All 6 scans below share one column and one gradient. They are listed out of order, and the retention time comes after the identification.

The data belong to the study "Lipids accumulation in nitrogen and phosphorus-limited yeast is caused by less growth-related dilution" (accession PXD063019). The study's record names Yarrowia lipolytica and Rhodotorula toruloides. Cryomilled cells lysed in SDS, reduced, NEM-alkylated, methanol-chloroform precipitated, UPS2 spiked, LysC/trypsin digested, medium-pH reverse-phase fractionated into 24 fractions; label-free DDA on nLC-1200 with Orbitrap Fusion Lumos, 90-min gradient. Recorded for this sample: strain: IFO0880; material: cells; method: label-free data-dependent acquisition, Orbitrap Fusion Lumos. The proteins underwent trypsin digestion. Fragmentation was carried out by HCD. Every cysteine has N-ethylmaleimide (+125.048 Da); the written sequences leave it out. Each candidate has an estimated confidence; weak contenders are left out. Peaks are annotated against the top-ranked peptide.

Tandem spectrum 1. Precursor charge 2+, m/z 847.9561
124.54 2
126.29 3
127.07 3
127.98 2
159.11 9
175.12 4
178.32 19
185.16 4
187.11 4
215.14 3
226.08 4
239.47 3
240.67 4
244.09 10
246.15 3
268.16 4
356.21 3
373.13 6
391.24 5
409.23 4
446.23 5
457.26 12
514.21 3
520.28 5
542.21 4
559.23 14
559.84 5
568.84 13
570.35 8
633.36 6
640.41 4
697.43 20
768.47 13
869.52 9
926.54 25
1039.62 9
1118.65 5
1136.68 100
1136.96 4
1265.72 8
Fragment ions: y1 +R 175.12, y2 +A 246.15, y6 640.41, y7 +G 697.43, y8 +A 768.47, y9 +T 869.52, y10 +G 926.54, y11 +L 1039.62, y12 +P 1136.68, y12(2+) 568.84, y13 +E 1265.72, y13(2+) 633.36, b2 +SV 187.11, b5 +ENE 559.23, y12-H2O(2+) 559.84, b5-NH3 542.21, a2 159.11, internal EN-H2O 226.08, internal EN 244.09, internal PLG 268.16, internal ENE 373.13
Possible sequences: {"SVENEPLGTAGPLALAR": 0.99}
Recorded at 67.2 min

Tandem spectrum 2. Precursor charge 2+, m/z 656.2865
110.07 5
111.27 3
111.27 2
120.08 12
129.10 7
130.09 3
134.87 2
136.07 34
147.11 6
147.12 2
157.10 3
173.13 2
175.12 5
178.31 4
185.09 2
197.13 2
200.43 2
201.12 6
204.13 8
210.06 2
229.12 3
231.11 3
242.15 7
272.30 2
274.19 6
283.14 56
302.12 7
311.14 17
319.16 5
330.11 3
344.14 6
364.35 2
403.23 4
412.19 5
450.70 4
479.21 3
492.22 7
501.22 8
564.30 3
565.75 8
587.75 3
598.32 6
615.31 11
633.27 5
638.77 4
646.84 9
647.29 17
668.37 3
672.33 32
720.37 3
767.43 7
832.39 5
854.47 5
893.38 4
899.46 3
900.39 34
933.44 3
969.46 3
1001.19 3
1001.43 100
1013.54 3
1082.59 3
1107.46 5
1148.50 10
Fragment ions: y1 +R 175.12, y2 +V 274.19, y3 +E 403.23, y5 +PD 615.31, y6 +G 672.33, y7 +C 900.39, y7(2+) 450.70, y8 +T 1001.43, y8(2+) 501.22, y9 +F 1148.50, b2 +YF 311.14, b3 +T 412.19, y8-H2O(2+) 492.22, y9-H2O(2+) 565.75, a2 283.14, precursor-H2O(2+) 647.29, internal EV-CO 201.12, internal EV 229.12, internal TC-CO 302.12, internal TC 330.11, internal DEV 344.14, imm. F 120.08, imm. Y 136.07
Possible sequences: {"YFTCGPDEVR": 0.99}
Recorded at 52.6 min

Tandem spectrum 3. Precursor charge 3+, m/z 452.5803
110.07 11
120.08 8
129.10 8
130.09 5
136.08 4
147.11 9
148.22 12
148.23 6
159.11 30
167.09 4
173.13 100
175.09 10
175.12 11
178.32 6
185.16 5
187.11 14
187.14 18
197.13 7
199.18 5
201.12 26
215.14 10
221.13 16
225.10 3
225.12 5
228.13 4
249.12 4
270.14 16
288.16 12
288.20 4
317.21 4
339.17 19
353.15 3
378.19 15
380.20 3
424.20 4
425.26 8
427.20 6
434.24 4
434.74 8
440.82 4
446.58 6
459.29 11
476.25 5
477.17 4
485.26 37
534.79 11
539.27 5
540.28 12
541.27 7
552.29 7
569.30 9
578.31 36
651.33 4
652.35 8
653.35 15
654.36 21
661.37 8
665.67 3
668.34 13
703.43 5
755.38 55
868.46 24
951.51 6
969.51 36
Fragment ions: y1 +R 175.12, y2 +L 288.20, y3 +H 425.26, y5 +QD 668.34, y6 +S 755.38, y6(2+) 378.19, y7 +L 868.46, y7(2+) 434.74, y8 +T 969.51, y8(2+) 485.26, y9(2+) +V 534.79, y10(2+) +S 578.31, b2 +SL 201.12, b3 +S 288.16, y8-H2O 951.51, y8-H2O(2+) 476.25, y10-H2O(2+) 569.30, b3-H2O 270.14, a2 173.13, precursor-H2O(3+) 446.58, internal SV-CO 159.11, internal SV 187.11, internal TL-CO 187.14, internal TL-H2O 197.13, internal TL 215.14, imm. H 110.07
Possible sequences: {"SLSVTLSQDHLR": 0.99}
Recorded at 45.2 min

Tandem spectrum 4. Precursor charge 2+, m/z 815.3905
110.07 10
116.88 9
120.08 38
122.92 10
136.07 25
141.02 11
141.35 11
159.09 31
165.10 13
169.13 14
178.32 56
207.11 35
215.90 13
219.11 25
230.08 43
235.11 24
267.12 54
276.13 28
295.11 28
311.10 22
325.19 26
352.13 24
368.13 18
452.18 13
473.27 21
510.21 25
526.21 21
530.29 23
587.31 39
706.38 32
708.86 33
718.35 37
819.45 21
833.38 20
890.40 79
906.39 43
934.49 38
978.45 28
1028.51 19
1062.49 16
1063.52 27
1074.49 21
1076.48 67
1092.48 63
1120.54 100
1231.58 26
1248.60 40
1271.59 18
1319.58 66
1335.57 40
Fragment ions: y6 706.38, y7 +L 819.45, y8 +D 934.49, y9 +E 1063.52, y10 +G 1120.54, y11 +Q 1248.60, b2 +SF 235.11, y4-NH3 473.27, y11-NH3 1231.58, b8-H2O 906.39, a2 207.11, imm. F 120.08
Possible sequences: {"SFFQGEDLSETLTR": 0.99}
Recorded at 69.1 min

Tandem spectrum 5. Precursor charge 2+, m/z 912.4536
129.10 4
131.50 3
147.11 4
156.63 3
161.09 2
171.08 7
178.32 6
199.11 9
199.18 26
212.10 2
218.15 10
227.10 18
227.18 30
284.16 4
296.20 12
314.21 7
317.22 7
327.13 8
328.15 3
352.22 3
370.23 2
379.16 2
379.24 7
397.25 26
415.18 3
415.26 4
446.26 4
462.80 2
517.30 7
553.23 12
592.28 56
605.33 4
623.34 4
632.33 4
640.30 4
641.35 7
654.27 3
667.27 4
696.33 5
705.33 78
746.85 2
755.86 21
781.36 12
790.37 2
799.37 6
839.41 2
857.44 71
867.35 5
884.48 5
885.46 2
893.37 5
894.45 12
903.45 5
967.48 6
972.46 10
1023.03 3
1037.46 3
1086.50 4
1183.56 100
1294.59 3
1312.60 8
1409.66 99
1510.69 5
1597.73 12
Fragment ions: y1 +K 147.11, y2 +A 218.15, y3 +V 317.22, y4 +E 446.26, y5 +A 517.30, y6 +D 632.33, y8 +PQ 857.44, y9 +D 972.46, y10 +N 1086.50, y11 +P 1183.56, y11(2+) 592.28, y12 +E 1312.60, y13 +P 1409.66, y13(2+) 705.33, y14(2+) +T 755.86, y15 +S 1597.73, y15(2+) 799.37, b2 +LL 227.18, b3 +S 314.21, b4 +T 415.26, b6 +PE 641.35, b9 +PND 967.48, y1-H2O 129.10, y12-H2O 1294.59, y13-H2O(2+) 696.33, y14-H2O(2+) 746.85, y15-H2O(2+) 790.37, b3-H2O 296.20, b4-H2O 397.25, b6-H2O 623.34, a2 199.18, precursor-H2O(2+) 903.45, internal TP 199.11, internal PN 212.10, internal PE 227.10, internal PND 327.13, internal TPE 328.15, internal STPE 415.18, internal PEPND 553.23, internal PQDAEV 640.30, internal PNDPQD 667.27
Possible sequences: {"LLSTPEPNDPQDAEVAK": 0.99}
Recorded at 44.3 min

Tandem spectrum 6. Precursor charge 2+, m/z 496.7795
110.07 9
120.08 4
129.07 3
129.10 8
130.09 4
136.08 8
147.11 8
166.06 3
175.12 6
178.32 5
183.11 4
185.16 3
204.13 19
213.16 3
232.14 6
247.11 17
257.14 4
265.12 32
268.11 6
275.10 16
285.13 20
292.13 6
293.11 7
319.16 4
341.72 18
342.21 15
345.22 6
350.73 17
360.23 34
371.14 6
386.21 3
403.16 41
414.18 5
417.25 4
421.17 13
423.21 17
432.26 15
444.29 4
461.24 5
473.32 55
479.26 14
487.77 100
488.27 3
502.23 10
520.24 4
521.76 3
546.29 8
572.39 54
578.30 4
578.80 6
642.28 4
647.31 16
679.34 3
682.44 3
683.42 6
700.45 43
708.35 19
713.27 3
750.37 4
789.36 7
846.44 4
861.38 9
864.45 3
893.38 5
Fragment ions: y1 +K 147.11, y3 +GR 360.23, y4 +I 473.32, y5 +V 572.39, y6 +Q 700.45, y6(2+) 350.73, y7(2+) +Y 432.26, b2 +EY 293.11, b3 +Q 421.17, b4 +V 520.24, b7 +IGR 846.44, y1-H2O 129.10, y1-NH3 130.09, y6-NH3 683.42, y6-NH3(2+) 342.21, b2-H2O 275.10, b3-H2O 403.16, b4-H2O 502.23, a2 265.12, precursor-H2O(2+) 487.77, precursor-NH3(2+) 488.27, internal VI-CO 185.16, internal VI 213.16, internal YQ 292.13, imm. Y 136.08
Possible sequences: {"EYQVIGRK": 0.99}
Recorded at 35.5 min